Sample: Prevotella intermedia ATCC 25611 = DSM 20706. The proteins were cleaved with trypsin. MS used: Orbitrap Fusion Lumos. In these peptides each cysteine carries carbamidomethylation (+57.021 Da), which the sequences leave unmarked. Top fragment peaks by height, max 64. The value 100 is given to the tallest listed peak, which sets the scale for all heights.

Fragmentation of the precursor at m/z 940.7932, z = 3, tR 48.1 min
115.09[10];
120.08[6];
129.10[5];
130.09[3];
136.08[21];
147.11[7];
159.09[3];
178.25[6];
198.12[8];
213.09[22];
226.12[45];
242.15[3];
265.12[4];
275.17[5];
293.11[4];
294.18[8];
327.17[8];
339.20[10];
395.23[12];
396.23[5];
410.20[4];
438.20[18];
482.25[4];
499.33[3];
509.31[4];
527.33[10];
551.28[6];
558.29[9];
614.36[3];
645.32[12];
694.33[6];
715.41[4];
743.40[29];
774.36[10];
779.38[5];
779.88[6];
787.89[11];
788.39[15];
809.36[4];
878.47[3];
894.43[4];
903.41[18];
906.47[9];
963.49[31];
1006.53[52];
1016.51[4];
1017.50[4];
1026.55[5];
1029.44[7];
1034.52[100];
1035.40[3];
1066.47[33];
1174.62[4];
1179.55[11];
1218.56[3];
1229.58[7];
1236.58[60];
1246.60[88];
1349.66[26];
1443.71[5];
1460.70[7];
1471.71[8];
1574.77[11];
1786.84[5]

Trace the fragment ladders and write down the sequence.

Precursor at m/z 940.7932 and 3+, hence neutral mass 2819.358 Da.

y-ion ladder, read starting at the C-terminus, from H2O plus a proton (19.018):
y1 147.11: +128.09 = K
y2 294.18: +147.07 = F
y3 395.23: +101.05 = T
y4 558.29: +163.06 = Y
y5 645.32: +87.03 = S
y6 774.36: +129.04 = E
y7 903.41: +129.05 = E
y8 1066.47: +163.06 = Y
y9 1179.55: +113.08 = L/I
y10 1236.58: +57.03 = G
y11 1349.66: +113.08 = L/I
y13 1574.77: +225.11 = a mass that would fit P + Q
y15 1786.84: +212.07 = a mass that would fit D + P
The gap from the last y ion to the whole peptide (MH+) is 1033.53, which corresponds to an unassigned stretch

b ions in order from the N-terminus, measured from a proton (1.007):
b? 527.33: +526.32 = an unassigned stretch
b? 614.36: +87.03 = S
b? 743.40: +129.04 = E
b? 906.47: +163.07 = Y
b? 963.49: +57.02 = G
b? 1034.52: +71.03 = A
b? 1246.60: +212.08 = a mass that would fit D + P
b? 1471.71: +225.11 = a mass that would fit P + Q

That gives {526.32}SEYGA{212.08}{225.11}LGLYEESYTFK; these steps do not settle the rest. Read L as L or I.

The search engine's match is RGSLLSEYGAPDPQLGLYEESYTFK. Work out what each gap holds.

The gap of 526.32 is RGSLL, calculated 526.323.
The gap of 212.08 is PD, calculated 212.080.
The gap of 225.11 is PQ, calculated 225.111.
The peptide's calculated mass is 2819.365 Da.

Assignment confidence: near certain
Labelled peaks:
ion	m/z
imm. F	120.08
y1-H2O	129.10
y1-NH3	130.09
imm. Y	136.08
y1	147.11
int(PQ-CO)	198.12
int(PD)	213.09
int(PQ)	226.12
int(QL)	242.15
int(YT)	265.12
int(EY)	293.11
y2	294.18
int(PQL)	339.20
y3	395.23
int(PQLG)	396.23
int(PDPQ)	438.20
b9^2	482.25
a5	499.33
int(PQLGL)	509.31
b5	527.33
int(PDPQL)	551.28
y4	558.29
b6	614.36
y5	645.32
a7	715.41
b7	743.40
y6	774.36
y13-NH3^2	779.38
y13-NH3^2 13C	779.88
y13^2	787.89
y13^2 13C	788.39
a8	878.47
y7	903.41
b8	906.47
b9	963.49
a10	1006.53
b10-H2O	1016.51
b10-NH3	1017.50
b10	1034.52
y8	1066.47
y9	1179.55
y10-H2O	1218.56
b12-NH3	1229.58
y10	1236.58
b12	1246.60
y11	1349.66
a14	1443.71
y12-NH3	1460.70
b14	1471.71
y13	1574.77
y15	1786.84